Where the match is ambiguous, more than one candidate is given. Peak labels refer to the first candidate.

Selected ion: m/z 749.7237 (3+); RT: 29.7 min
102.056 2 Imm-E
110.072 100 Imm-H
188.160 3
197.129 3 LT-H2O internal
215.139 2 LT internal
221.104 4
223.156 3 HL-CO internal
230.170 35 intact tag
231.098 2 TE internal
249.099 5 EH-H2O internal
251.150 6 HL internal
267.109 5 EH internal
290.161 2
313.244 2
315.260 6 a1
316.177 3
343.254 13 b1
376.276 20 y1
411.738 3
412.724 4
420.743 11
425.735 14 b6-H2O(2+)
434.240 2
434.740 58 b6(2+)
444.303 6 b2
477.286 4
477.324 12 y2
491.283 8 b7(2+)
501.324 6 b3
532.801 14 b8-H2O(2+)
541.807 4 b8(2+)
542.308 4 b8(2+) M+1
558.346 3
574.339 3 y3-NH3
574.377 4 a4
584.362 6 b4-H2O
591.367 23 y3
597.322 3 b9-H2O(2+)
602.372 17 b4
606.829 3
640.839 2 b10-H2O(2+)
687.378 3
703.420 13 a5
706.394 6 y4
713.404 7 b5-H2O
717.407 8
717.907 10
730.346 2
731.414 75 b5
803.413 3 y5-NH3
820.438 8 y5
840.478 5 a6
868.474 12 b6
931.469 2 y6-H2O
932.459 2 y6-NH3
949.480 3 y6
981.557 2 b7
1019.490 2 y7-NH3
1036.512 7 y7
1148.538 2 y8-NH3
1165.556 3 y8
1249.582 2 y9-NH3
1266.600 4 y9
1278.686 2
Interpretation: [+229.1629]-ITGTEHLTESENDNTK[+229.1629] (almost certain)
Elemental formula: C88[13C]8H157N23[15N]2O36
Calculated monoisotopic mass: 2246.1432 Da
Bond coverage: 15 of 15
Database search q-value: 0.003
Cleavage: one end was not made by the enzyme
Order not fixed by the main ion series: none

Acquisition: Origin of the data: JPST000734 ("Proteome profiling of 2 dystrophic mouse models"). Species sampled: Mus musculus. Conditions of this sample: strain: C57BL/6 background; material: tibialis anterior muscle; health: mixed: healthy and Duchenne muscular dystrophy models; time: 16 weeks of age; multiplexed genotypes: wild type, mdx, mdx52 (3 mice each); fraction: IEF fraction 43. Protease for the digest: trypsin. Fragment spectra were generated by HCD and measured on Q Exactive.